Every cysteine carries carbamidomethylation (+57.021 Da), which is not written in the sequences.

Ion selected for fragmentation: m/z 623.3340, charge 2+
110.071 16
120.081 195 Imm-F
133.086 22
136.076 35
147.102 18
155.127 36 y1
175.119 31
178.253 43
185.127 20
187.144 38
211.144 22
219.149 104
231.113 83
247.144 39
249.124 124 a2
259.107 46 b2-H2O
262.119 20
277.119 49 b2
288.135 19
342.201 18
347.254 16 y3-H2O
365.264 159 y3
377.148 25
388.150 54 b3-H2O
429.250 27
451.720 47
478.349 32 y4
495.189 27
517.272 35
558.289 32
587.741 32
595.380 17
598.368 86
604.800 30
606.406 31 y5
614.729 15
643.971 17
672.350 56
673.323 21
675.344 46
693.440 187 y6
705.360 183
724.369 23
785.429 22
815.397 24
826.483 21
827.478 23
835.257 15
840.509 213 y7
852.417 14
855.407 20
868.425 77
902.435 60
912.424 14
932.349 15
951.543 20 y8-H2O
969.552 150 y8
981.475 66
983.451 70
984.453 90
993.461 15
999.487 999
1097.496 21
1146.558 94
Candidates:
#1 EFEFSQLPLK(+8.01) (0.99)
Mods: a heavy SILAC label on K10; Formula: C53[13C]6H88N10[15N]2O17; Monoisotopic mass: 1244.6532 Da; Bonds covered: 7 of 9; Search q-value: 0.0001; Source protein: Signal recognition particle receptor subunit beta (SRPRB, Q9Y5M8); Protein positions: 231-240; Organism: Homo sapiens

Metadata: Taxon: Homo sapiens. Recorded for this sample: strain: Jurkat T cells with heavy-labelled Raji B cells; material: PD-1-OST affinity-purified complexes from cell lysate; extract: Strep-Tactin affinity purification. Cleaved with trypsin. Analysis was carried out on Orbitrap Fusion Lumos. Peaks come from MaxQuant's processed lists, in which most multiply charged fragments are given as 1+.